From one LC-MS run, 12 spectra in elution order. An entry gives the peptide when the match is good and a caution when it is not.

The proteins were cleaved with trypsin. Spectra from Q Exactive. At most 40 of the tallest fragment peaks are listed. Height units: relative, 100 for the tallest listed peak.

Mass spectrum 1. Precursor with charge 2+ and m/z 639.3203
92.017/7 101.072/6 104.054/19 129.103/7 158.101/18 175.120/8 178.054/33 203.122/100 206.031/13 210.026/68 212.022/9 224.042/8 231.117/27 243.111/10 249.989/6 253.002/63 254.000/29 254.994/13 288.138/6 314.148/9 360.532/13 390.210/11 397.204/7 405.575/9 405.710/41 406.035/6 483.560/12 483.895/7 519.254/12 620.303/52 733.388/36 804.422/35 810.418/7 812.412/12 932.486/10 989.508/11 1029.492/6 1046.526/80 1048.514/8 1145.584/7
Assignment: MVGGQAITEASGR picked at isotope +1 [0.99]
PTMs: none | Monoisotopic mass: 1275.6241 Da
Marked peaks:
92.017/7 [?] 101.072/6 [Imm-Q] 104.054/19 [Imm-M] 129.103/7 [?] 158.101/18 [?] 175.120/8 [y1] 178.054/33 [?] 203.122/100 [a2] 206.031/13 [?] 210.026/68 [?] 212.022/9 [?] 224.042/8 [?] 231.117/27 [b2] 243.111/10 [int GGQ] 249.989/6 [?] 253.002/63 [?] 254.000/29 [?] 254.994/13 [?] 288.138/6 [b3] 314.148/9 [int GGQA] 360.532/13 [?] 390.210/11 [y4] 397.204/7 [?] 405.575/9 [?] 405.710/41 [?] 406.035/6 [?] 483.560/12 [?] 483.895/7 [?] 519.254/12 [y5] 620.303/52 [y6] 733.388/36 [y7] 804.422/35 [y8] 810.418/7 [?] 812.412/12 [?] 932.486/10 [y9] 989.508/11 [y10] 1029.492/6 [y11-NH3] 1046.526/80 [y11] 1048.514/8 [?] 1145.584/7 [y12]

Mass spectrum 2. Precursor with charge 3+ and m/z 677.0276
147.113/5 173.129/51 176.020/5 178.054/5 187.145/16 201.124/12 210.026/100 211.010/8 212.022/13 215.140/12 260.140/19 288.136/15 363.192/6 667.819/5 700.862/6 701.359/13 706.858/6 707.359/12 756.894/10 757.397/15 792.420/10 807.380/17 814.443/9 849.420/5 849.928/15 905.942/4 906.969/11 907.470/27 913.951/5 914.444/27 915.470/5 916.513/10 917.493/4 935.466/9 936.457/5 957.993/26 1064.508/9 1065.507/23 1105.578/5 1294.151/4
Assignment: ITGELIASHGLKPDEYQR picked at isotope +2 [0.90]
PTMs: none | Monoisotopic mass: 2026.0484 Da
Marked peaks:
147.113/5 [?] 173.129/51 [?] 176.020/5 [?] 178.054/5 [?] 187.145/16 [a2] 201.124/12 [?] 210.026/100 [?] 211.010/8 [?] 212.022/13 [?] 215.140/12 [b2] 260.140/19 [?] 288.136/15 [?] 363.192/6 [?] 667.819/5 [?] 700.862/6 [y12++] 701.359/13 [y12++ isotope] 706.858/6 [?] 707.359/12 [?] 756.894/10 [?] 757.397/15 [y13++] 792.420/10 [?] 807.380/17 [y6] 814.443/9 [?] 849.420/5 [?] 849.928/15 [?] 905.942/4 [?] 906.969/11 [y16++] 907.470/27 [y16++ isotope] 913.951/5 [?] 914.444/27 [?] 915.470/5 [?] 916.513/10 [?] 917.493/4 [?] 935.466/9 [y7] 936.457/5 [?] 957.993/26 [?] 1064.508/9 [?] 1065.507/23 [?] 1105.578/5 [y9] 1294.151/4 [?]

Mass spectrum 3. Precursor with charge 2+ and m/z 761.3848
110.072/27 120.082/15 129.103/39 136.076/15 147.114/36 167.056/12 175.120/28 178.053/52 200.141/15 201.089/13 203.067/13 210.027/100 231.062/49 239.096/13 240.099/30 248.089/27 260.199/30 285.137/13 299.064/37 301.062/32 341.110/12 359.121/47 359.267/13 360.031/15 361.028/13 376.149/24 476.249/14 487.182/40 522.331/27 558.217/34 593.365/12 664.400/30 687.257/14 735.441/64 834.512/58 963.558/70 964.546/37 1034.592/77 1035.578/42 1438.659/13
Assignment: DDQQAEVAAAYVLK picked at isotope +1 [0.99]
PTMs: none | Monoisotopic mass: 1519.7518 Da
Marked peaks:
110.072/27 [?] 120.082/15 [?] 129.103/39 [y1-H2O] 136.076/15 [Imm-Y] 147.114/36 [y1] 167.056/12 [?] 175.120/28 [?] 178.053/52 [?] 200.141/15 [?] 201.089/13 [int AE] 203.067/13 [a2] 210.027/100 [?] 231.062/49 [b2] 239.096/13 [?] 240.099/30 [?] 248.089/27 [?] 260.199/30 [y2] 285.137/13 [?] 299.064/37 [?] 301.062/32 [?] 341.110/12 [b3-H2O] 359.121/47 [b3] 359.267/13 [y3] 360.031/15 [?] 361.028/13 [?] 376.149/24 [?] 476.249/14 [?] 487.182/40 [b4] 522.331/27 [y4] 558.217/34 [b5] 593.365/12 [y5] 664.400/30 [y6] 687.257/14 [b6] 735.441/64 [y7] 834.512/58 [y8] 963.558/70 [y9] 964.546/37 [?] 1034.592/77 [y10] 1035.578/42 [?] 1438.659/13 [?]

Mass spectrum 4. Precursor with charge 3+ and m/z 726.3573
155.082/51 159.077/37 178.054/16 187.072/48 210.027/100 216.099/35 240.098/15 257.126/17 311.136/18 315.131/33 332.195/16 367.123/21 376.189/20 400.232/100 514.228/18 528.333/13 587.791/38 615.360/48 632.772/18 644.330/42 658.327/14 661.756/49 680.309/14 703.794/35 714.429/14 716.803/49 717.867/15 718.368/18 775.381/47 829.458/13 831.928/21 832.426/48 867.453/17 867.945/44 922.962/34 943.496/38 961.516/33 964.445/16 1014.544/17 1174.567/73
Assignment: DAQQALDFIC(cam)ANDVSKPAGR picked at isotope +1 [0.99]
PTMs: carbamidomethylation on C10 | Monoisotopic mass: 2175.0379 Da
Marked peaks:
155.082/51 [?] 159.077/37 [a2] 178.054/16 [?] 187.072/48 [b2] 210.027/100 [?] 216.099/35 [?] 240.098/15 [?] 257.126/17 [int QQ] 311.136/18 [?] 315.131/33 [b3] 332.195/16 [?] 367.123/21 [?] 376.189/20 [int LDF] 400.232/100 [y4] 514.228/18 [b5] 528.333/13 [y5] 587.791/38 [y11++] 615.360/48 [y6] 632.772/18 [?] 644.330/42 [y12++] 658.327/14 [?] 661.756/49 [?] 680.309/14 [?] 703.794/35 [?] 714.429/14 [y7] 716.803/49 [?] 717.867/15 [y13++] 718.368/18 [y13++ isotope] 775.381/47 [y14++] 829.458/13 [y8] 831.928/21 [y15++] 832.426/48 [y15++ isotope] 867.453/17 [?] 867.945/44 [?] 922.962/34 [y17-NH3++] 943.496/38 [y9] 961.516/33 [?] 964.445/16 [b18-NH3++] 1014.544/17 [y10] 1174.567/73 [y11]

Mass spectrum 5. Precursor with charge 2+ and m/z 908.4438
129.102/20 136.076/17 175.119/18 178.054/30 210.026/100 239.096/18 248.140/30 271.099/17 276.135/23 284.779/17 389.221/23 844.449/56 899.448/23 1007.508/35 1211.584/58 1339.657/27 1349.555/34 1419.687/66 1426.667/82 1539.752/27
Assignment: QFISGAGDSDVYAVMVR picked at isotope +1 [0.45]; or QFISGAGDSDVYVAMVR picked at isotope +1 [0.45]
The evidence is split between these peptides.
Marked peaks for the first candidate:
129.102/20 [?] 136.076/17 [Imm-Y] 175.119/18 [y1] 178.054/30 [?] 210.026/100 [?] 239.096/18 [?] 248.140/30 [a2] 271.099/17 [?] 276.135/23 [b2] 284.779/17 [?] 389.221/23 [b3] 844.449/56 [?] 899.448/23 [?] 1007.508/35 [?] 1211.584/58 [y11] 1339.657/27 [y13] 1349.555/34 [?] 1419.687/66 [?] 1426.667/82 [y14] 1539.752/27 [y15]

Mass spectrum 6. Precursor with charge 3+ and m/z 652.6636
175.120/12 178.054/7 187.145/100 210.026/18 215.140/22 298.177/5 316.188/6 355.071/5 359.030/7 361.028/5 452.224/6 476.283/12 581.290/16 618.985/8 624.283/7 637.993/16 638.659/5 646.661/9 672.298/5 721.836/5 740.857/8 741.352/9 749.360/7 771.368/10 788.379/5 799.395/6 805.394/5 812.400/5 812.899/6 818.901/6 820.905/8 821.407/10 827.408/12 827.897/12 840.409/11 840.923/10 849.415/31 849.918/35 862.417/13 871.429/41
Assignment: TITVVVPFSAGGPTDTVTR plus a calcium ion in place of two protons (+37.947 Da), site not determined [0.40]; or another sequence or form [0.60]
Marked peaks:
175.120/12 [y1] 178.054/7 [?] 187.145/100 [a2] 210.026/18 [?] 215.140/22 [b2] 298.177/5 [b3-H2O] 316.188/6 [b3] 355.071/5 [?] 359.030/7 [?] 361.028/5 [?] 452.224/6 [?] 476.283/12 [y4] 581.290/16 [y17+++] 618.985/8 [y18+++] 624.283/7 [?] 637.993/16 [?] 638.659/5 [?] 646.661/9 [precursor-H2O+++] 672.298/5 [y13++] 721.836/5 [y14++] 740.857/8 [?] 741.352/9 [?] 749.360/7 [?] 771.368/10 [y15++] 788.379/5 [?] 799.395/6 [?] 805.394/5 [?] 812.400/5 [?] 812.899/6 [?] 818.901/6 [?] 820.905/8 [y16++] 821.407/10 [y16++ isotope] 827.408/12 [?] 827.897/12 [?] 840.409/11 [?] 840.923/10 [?] 849.415/31 [?] 849.918/35 [?] 862.417/13 [y17-H2O++] 871.429/41 [y17++]

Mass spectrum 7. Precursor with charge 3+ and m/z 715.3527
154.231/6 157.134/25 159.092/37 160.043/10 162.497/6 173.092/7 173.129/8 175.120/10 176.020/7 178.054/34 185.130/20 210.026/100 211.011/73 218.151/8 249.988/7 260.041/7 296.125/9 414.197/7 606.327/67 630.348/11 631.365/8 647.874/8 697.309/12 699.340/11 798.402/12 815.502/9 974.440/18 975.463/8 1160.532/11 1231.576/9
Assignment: ALAEGGAEVLAWDDNPESVAK picked at isotope +2 [0.90]
PTMs: none | Monoisotopic mass: 2141.0277 Da
Marked peaks:
154.231/6 [?] 157.134/25 [a2] 159.092/37 [Imm-W] 160.043/10 [?] 162.497/6 [?] 173.092/7 [?] 173.129/8 [?] 175.120/10 [?] 176.020/7 [?] 178.054/34 [?] 185.130/20 [b2] 210.026/100 [?] 211.011/73 [?] 218.151/8 [y2] 249.988/7 [?] 260.041/7 [?] 296.125/9 [?] 414.197/7 [?] 606.327/67 [?] 630.348/11 [y6] 631.365/8 [?] 647.874/8 [?] 697.309/12 [?] 699.340/11 [b8] 798.402/12 [b9] 815.502/9 [?] 974.440/18 [y9] 975.463/8 [?] 1160.532/11 [y10] 1231.576/9 [y11]

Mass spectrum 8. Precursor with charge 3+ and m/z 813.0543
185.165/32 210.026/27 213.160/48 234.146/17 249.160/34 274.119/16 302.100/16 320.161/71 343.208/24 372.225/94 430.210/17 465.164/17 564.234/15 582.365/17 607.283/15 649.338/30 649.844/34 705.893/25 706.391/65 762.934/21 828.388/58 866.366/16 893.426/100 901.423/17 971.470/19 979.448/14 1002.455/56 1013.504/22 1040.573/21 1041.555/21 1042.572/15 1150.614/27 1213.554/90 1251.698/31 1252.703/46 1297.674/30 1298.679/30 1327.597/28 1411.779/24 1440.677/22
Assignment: VGYIN(deam)GEYVLNPHIDEMQESK picked at isotope +1 [0.90]
PTMs: deamidation on N5 | Monoisotopic mass: 2435.1315 Da
Marked peaks:
185.165/32 [?] 210.026/27 [?] 213.160/48 [?] 234.146/17 [y2] 249.160/34 [?] 274.119/16 [?] 302.100/16 [int N(deam)GE] 320.161/71 [b3] 343.208/24 [?] 372.225/94 [?] 430.210/17 [?] 465.164/17 [int N(deam)GEY] 564.234/15 [?] 582.365/17 [?] 607.283/15 [y10++] 649.338/30 [?] 649.844/34 [?] 705.893/25 [?] 706.391/65 [?] 762.934/21 [?] 828.388/58 [?] 866.366/16 [y7] 893.426/100 [?] 901.423/17 [?] 971.470/19 [?] 979.448/14 [y8] 1002.455/56 [y17++] 1013.504/22 [?] 1040.573/21 [?] 1041.555/21 [?] 1042.572/15 [?] 1150.614/27 [?] 1213.554/90 [y10] 1251.698/31 [?] 1252.703/46 [?] 1297.674/30 [?] 1298.679/30 [?] 1327.597/28 [y11] 1411.779/24 [?] 1440.677/22 [y12]

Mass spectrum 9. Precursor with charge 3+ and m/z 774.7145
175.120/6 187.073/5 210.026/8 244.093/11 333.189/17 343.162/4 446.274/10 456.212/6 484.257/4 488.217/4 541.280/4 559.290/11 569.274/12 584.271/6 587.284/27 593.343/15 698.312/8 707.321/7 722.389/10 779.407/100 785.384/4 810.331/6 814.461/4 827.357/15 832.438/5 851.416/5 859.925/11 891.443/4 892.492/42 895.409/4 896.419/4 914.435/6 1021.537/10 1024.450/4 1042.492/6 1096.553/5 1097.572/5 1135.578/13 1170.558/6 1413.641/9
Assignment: FIGGHGNSIGGVIVDGGTFDWSK picked at isotope +2 [0.30]; or another sequence or form [0.70]
Marked peaks:
175.120/6 [?] 187.073/5 [?] 210.026/8 [?] 244.093/11 [?] 333.189/17 [?] 343.162/4 [?] 446.274/10 [?] 456.212/6 [?] 484.257/4 [?] 488.217/4 [?] 541.280/4 [?] 559.290/11 [?] 569.274/12 [b6] 584.271/6 [?] 587.284/27 [?] 593.343/15 [?] 698.312/8 [?] 707.321/7 [?] 722.389/10 [?] 779.407/100 [?] 785.384/4 [?] 810.331/6 [?] 814.461/4 [?] 827.357/15 [?] 832.438/5 [?] 851.416/5 [?] 859.925/11 [?] 891.443/4 [?] 892.492/42 [?] 895.409/4 [?] 896.419/4 [y18-NH3++] 914.435/6 [?] 1021.537/10 [?] 1024.450/4 [?] 1042.492/6 [?] 1096.553/5 [b12] 1097.572/5 [?] 1135.578/13 [?] 1170.558/6 [?] 1413.641/9 [?]

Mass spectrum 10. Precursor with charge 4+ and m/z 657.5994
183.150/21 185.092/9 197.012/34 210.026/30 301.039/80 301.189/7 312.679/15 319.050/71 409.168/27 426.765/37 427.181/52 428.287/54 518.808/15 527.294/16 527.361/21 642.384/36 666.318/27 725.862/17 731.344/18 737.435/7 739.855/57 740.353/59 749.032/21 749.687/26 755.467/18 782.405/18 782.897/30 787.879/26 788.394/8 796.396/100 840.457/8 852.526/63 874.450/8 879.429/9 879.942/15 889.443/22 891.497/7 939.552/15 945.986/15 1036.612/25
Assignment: NKGVQPLLDGVGDFLPSPLDVPAIK with a calcium ion in place of two protons (+37.947 Da); the site is not settled [0.90]
Marked peaks:
183.150/21 [?] 185.092/9 [int PS] 197.012/34 [?] 210.026/30 [?] 301.039/80 [?] 301.189/7 [?] 312.679/15 [b6++] 319.050/71 [?] 409.168/27 [?] 426.765/37 [y8++] 427.181/52 [?] 428.287/54 [y4] 518.808/15 [y10++] 527.294/16 [b5] 527.361/21 [y5] 642.384/36 [y6] 666.318/27 [b13++] 725.862/17 [?] 731.344/18 [b14-NH3++] 737.435/7 [b7] 739.855/57 [b14++] 740.353/59 [b14++ isotope] 749.032/21 [?] 749.687/26 [?] 755.467/18 [y7] 782.405/18 [?] 782.897/30 [?] 787.879/26 [b15-NH3++] 788.394/8 [?] 796.396/100 [b15++] 840.457/8 [?] 852.526/63 [y8] 874.450/8 [?] 879.429/9 [b17-H2O++] 879.942/15 [?] 889.443/22 [y17++] 891.497/7 [?] 939.552/15 [y9] 945.986/15 [y18++] 1036.612/25 [y10]

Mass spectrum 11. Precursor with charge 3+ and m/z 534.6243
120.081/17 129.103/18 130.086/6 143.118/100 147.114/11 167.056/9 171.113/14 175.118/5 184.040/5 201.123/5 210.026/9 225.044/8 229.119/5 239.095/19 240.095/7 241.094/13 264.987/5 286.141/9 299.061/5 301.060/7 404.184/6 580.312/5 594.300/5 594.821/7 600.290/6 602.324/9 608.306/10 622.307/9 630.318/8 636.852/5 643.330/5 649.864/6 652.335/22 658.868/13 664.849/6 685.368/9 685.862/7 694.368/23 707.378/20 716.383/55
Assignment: GIDLAVAEVVTHLVK, carrying a calcium ion in place of two protons (+37.947 Da) at an undetermined site [0.40]; or another sequence or form [0.60]
Marked peaks:
120.081/17 [?] 129.103/18 [y1-H2O] 130.086/6 [y1-NH3] 143.118/100 [a2] 147.114/11 [y1] 167.056/9 [?] 171.113/14 [b2] 175.118/5 [?] 184.040/5 [?] 201.123/5 [int VT] 210.026/9 [?] 225.044/8 [?] 229.119/5 [int ID] 239.095/19 [?] 240.095/7 [?] 241.094/13 [?] 264.987/5 [?] 286.141/9 [b3] 299.061/5 [?] 301.060/7 [?] 404.184/6 [?] 580.312/5 [?] 594.300/5 [?] 594.821/7 [?] 600.290/6 [?] 602.324/9 [y11++] 608.306/10 [?] 622.307/9 [b12++] 630.318/8 [?] 636.852/5 [?] 643.330/5 [?] 649.864/6 [y12-H2O++] 652.335/22 [?] 658.868/13 [y12++] 664.849/6 [?] 685.368/9 [?] 685.862/7 [?] 694.368/23 [?] 707.378/20 [y13-H2O++] 716.383/55 [y13++]

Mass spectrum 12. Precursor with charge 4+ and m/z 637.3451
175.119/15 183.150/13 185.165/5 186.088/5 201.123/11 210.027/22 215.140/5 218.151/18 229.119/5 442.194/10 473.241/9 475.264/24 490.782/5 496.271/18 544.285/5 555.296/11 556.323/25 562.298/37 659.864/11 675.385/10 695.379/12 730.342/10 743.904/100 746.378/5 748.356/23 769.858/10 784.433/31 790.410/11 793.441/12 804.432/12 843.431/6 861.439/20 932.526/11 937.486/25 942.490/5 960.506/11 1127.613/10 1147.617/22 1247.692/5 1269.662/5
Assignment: LTGEFEALVVPAASDIKDMAGLVAK picked at isotope +1 [0.90]
PTMs: none | Monoisotopic mass: 2544.3509 Da
Marked peaks:
175.119/15 [?] 183.150/13 [?] 185.165/5 [?] 186.088/5 [?] 201.123/11 [y2-NH3] 210.027/22 [?] 215.140/5 [b2] 218.151/18 [y2] 229.119/5 [int DI] 442.194/10 [int PAASD] 473.241/9 [?] 475.264/24 [?] 490.782/5 [?] 496.271/18 [y15+++] 544.285/5 [?] 555.296/11 [?] 556.323/25 [?] 562.298/37 [?] 659.864/11 [y13++] 675.385/10 [?] 695.379/12 [y14++] 730.342/10 [b7-H2O] 743.904/100 [y15++] 746.378/5 [?] 748.356/23 [b7] 769.858/10 [?] 784.433/31 [y16-H2O++] 790.410/11 [?] 793.441/12 [y16++] 804.432/12 [y8] 843.431/6 [b8-H2O] 861.439/20 [b8] 932.526/11 [y9] 937.486/25 [?] 942.490/5 [b9-H2O] 960.506/11 [b9] 1127.613/10 [?] 1147.617/22 [?] 1247.692/5 [?] 1269.662/5 [?]